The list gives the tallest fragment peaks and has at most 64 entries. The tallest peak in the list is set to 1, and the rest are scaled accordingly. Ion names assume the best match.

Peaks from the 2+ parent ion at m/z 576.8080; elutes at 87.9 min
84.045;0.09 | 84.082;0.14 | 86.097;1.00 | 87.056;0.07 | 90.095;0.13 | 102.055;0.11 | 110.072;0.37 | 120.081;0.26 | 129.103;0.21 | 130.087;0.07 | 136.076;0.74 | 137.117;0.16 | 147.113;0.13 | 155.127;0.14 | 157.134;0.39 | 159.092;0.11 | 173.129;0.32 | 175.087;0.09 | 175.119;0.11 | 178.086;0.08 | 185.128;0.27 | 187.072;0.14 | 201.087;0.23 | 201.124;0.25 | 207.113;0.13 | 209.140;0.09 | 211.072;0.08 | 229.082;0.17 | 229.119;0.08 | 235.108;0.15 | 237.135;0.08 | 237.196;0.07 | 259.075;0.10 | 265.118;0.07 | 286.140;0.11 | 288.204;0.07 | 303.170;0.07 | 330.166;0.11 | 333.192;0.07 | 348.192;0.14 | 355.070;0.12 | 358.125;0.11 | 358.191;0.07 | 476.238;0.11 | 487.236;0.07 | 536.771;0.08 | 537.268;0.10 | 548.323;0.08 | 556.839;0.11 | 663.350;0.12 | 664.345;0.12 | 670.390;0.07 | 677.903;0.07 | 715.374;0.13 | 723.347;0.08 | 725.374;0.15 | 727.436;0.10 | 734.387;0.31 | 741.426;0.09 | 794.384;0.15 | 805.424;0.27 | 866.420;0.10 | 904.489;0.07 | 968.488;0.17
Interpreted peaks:
- immonium L/I, 86.097
- immonium Y, 136.076
- a2, 157.134
- y6, 734.387
- b2, 185.128
- y7, 805.424
- y8, 968.488
- b3, 348.192
- y5, 663.350
- y1, 175.119
- y8-NH3^2, 476.238
- y7-CH4SO, 741.426
- y4, 548.323
- y2, 288.204
- y8-CH4SO, 904.489
- y6-CH4SO, 670.390
Hits: {"ALYAADIM[+15.9949]LR": 0.99}
Modifications: oxidation on M8
Molecular formula: C51H85N13O15S
Theoretical neutral mass: 1151.6009 Da
Share of listed intensity explained: 40%
Cleavages seen: 7 of 9
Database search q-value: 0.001
Species: Drosophila melanogaster

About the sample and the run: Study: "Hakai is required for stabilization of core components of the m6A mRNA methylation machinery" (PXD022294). organism=Drosophila melanogaster. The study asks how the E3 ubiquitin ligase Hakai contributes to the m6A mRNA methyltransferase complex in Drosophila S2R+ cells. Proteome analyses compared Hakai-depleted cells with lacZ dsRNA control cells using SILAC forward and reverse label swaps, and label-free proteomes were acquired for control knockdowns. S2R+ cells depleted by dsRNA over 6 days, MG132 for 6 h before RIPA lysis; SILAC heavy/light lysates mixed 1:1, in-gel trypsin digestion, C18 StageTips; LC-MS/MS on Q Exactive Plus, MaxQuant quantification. Sample conditions: strain: S2R+; material: cells; silac mix: Hakai knockdown (heavy) vs lacZ control knockdown (light), forward. Proteolytic enzyme: trypsin. Run on Q Exactive Plus, fragmented with HCD.